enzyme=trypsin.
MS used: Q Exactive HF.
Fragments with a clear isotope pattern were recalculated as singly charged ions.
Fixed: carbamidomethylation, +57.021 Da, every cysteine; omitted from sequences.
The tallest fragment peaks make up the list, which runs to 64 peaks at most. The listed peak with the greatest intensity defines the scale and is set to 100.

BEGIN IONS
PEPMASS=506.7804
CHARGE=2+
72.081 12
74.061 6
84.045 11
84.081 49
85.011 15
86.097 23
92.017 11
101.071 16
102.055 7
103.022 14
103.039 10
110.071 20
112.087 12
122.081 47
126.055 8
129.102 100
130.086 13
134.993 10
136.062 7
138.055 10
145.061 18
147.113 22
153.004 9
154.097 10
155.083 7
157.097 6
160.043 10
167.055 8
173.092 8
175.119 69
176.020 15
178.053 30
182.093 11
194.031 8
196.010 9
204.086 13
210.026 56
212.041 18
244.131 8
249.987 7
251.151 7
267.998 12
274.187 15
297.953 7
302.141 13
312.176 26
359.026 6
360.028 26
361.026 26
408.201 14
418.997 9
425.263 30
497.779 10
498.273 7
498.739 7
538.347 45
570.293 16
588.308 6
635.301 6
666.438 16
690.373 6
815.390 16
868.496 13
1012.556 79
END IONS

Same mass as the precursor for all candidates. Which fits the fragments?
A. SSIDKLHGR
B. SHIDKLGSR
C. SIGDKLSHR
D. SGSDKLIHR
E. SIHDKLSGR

SGSDKLIHR, choice D.

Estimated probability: 99%
Assignments: imm(K-17) = 84.08 | imm(L/I) = 86.10 | imm(H) = 110.07 | imm(R-17) = 112.09 | b2 = 145.06 | y1 = 175.12 | y2 = 312.18 | y3 = 425.26 | prec-18(2+) = 497.78 | prec-17(2+) = 498.27 | y4 = 538.35 | b6-18 = 570.29 | b6 = 588.31 | y5 = 666.44 | y7 = 868.50 | prec = 1012.56